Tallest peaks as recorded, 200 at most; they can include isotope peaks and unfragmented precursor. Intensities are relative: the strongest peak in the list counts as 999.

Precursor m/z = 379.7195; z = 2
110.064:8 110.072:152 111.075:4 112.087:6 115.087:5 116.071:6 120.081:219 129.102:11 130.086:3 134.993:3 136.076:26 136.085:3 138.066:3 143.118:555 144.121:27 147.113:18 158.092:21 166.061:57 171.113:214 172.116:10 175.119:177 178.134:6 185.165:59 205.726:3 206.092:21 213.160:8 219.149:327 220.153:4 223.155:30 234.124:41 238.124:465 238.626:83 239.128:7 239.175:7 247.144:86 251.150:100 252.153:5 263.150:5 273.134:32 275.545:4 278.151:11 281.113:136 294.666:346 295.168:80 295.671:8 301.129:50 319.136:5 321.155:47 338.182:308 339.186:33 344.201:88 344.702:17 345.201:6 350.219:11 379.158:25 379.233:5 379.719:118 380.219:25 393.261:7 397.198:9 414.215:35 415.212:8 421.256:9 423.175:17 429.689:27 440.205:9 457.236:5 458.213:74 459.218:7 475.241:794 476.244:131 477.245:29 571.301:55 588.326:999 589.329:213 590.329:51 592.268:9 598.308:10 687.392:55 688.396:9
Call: AVIHYR (0.99)
PTMs: none
Error: +1.2 ppm
Intensity explained: 75%
Backbone bonds with an ion: 5 of 5
Source protein: Actin-related protein 2/3 complex subunit 2 (ARPC2, O15144)
Order taken from the database: none
Peak identities: 110.072 = imm(H), 111.075 = imm(H) isotope, 112.087 = imm(R-NH3), 136.076 = imm(Y), 143.118 = a2, 144.121 = a2 isotope, 158.092 = y1-NH3, 171.113 = b2, 172.116 = b2 isotope, 175.119 = y1, 185.165 = int VI-CO, 213.160 = int VI, 223.155 = int IH-CO, 251.150 = int IH, 252.153 = int IH isotope, 273.134 = int HY-CO, 294.666 = y4++, 295.168 = y4++ isotope, 295.671 = y4++ 2nd isotope, 301.129 = int HY, 321.155 = y2-NH3, 338.182 = y2, 339.186 = y2 isotope, 344.201 = y5++, 344.702 = y5++ isotope, 345.201 = y5++ 2nd isotope, 350.219 = int VIH, 379.719 = p++, 380.219 = p++ isotope, 393.261 = a4, 414.215 = int IHY, 421.256 = b4, 458.213 = y3-NH3, 459.218 = y3-NH3 isotope, 475.241 = y3, 476.244 = y3 isotope, 477.245 = y3 2nd isotope, 571.301 = y4-NH3, 588.326 = y4, 589.329 = y4 isotope, 590.329 = y4 2nd isotope, 687.392 = y5, 688.396 = y5 isotope

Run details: Taxon: Homo sapiens. The proteins underwent trypsin digestion. For these spectra the fragmentation method was HCD.